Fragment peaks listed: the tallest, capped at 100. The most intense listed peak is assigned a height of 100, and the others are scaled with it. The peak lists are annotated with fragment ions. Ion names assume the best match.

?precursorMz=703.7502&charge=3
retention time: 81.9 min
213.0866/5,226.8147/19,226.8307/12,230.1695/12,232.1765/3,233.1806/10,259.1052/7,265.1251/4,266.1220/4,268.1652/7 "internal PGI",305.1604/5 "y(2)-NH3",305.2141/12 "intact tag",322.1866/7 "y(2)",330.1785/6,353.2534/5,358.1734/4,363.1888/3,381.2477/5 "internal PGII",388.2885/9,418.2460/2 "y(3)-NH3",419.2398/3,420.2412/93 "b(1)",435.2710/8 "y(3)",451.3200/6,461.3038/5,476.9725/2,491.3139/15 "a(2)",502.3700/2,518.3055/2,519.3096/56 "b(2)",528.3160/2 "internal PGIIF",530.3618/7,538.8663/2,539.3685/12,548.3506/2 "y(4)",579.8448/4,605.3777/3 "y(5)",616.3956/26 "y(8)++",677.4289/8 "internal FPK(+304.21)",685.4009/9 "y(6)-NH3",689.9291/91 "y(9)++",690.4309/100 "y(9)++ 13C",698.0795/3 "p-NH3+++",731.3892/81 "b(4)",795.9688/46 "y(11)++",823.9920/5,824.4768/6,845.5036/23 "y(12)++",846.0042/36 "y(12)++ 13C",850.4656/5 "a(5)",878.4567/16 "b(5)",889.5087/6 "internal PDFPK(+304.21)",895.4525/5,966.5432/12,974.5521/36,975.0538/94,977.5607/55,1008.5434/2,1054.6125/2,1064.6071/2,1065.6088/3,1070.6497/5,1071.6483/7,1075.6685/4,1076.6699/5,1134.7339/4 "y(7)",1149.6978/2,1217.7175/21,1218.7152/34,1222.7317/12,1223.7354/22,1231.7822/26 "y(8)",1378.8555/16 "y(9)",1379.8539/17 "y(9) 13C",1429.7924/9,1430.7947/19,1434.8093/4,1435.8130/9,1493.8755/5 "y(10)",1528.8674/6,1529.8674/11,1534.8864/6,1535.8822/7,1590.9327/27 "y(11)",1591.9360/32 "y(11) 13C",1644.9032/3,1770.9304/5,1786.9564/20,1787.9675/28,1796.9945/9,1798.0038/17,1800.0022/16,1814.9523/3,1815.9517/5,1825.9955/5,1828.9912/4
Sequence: (+304.21)-DVPDFPK(+304.21)PGIIFR
Confidence in the match: very high
Could also be: none in contention
Calculated mass: 2108.2279 Da
Explained intensity: 54%
Backbone bonds with an ion: 10 of 12
Protein match: Adenine phosphoribosyltransferase (apt, Q6MPK7)
Residues: 9-21
Species: Bdellovibrio bacteriovorus
Observed mass: 2108.229 Da

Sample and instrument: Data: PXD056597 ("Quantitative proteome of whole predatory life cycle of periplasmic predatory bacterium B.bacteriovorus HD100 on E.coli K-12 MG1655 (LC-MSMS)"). Biological source: Bdellovibrio bacteriovorus HD100. The sample: strain: HD100 and K-12 MG1655; material: cell pellet; genotype: wild type; medium: Ca/HEPES buffer. Proteins were proteolysed with trypsin. These spectra were measured on Orbitrap Fusion Lumos.